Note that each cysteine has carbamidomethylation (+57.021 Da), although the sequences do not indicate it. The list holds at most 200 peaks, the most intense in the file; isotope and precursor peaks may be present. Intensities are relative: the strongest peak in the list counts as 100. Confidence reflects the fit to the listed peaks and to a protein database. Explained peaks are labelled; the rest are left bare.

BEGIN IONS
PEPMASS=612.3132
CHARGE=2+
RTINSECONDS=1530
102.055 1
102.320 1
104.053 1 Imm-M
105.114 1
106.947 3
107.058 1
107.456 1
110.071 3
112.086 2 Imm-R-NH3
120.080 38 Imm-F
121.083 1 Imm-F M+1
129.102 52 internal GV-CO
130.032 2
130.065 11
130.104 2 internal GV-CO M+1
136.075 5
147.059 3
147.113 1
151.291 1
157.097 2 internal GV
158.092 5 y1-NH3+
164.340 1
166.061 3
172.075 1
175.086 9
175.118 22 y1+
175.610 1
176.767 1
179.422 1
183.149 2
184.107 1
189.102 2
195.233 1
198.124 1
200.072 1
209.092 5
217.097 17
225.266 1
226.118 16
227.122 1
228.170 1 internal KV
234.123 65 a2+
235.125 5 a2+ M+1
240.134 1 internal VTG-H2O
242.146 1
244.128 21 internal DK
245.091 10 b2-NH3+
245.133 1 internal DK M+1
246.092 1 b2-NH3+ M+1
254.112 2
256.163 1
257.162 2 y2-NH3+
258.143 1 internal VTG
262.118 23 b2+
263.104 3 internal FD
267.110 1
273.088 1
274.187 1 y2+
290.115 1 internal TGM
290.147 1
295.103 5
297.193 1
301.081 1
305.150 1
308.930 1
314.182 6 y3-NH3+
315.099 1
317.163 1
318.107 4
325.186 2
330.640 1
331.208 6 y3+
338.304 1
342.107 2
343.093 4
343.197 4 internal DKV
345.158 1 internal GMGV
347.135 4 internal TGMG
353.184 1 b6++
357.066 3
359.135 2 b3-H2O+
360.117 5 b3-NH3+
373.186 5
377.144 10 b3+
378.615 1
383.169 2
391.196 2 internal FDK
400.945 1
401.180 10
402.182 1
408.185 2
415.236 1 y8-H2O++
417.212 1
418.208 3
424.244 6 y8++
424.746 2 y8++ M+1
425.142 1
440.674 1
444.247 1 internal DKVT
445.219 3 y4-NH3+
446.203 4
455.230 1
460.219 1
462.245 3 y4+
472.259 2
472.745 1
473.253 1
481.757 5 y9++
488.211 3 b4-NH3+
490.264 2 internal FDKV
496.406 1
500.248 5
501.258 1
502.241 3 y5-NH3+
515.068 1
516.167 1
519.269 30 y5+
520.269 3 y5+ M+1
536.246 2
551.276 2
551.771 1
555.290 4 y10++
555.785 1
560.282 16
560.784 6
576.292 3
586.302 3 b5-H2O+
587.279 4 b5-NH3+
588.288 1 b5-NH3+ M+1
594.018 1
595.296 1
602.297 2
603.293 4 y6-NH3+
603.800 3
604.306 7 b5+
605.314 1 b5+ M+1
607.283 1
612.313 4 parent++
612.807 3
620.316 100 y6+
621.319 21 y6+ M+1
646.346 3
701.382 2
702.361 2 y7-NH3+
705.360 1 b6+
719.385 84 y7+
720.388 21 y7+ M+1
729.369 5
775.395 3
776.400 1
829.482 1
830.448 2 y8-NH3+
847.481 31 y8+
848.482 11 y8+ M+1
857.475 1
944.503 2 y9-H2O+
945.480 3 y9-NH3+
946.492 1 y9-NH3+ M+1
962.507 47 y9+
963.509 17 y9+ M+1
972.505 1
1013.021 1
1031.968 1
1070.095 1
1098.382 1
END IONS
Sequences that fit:
#1 NFDKVTGMGVR (almost certain)
Modified residues: none | Precursor error: -0.8 ppm | Backbone bonds with an ion: 10 of 10 | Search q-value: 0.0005 | Protein match: Caspase-7 (CASP7, P55210) | Order not shown by the fragments: none

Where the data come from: The material is from Homo sapiens. The digest was prepared with trypsin. Acquisition: HCD on LTQ Orbitrap Velos.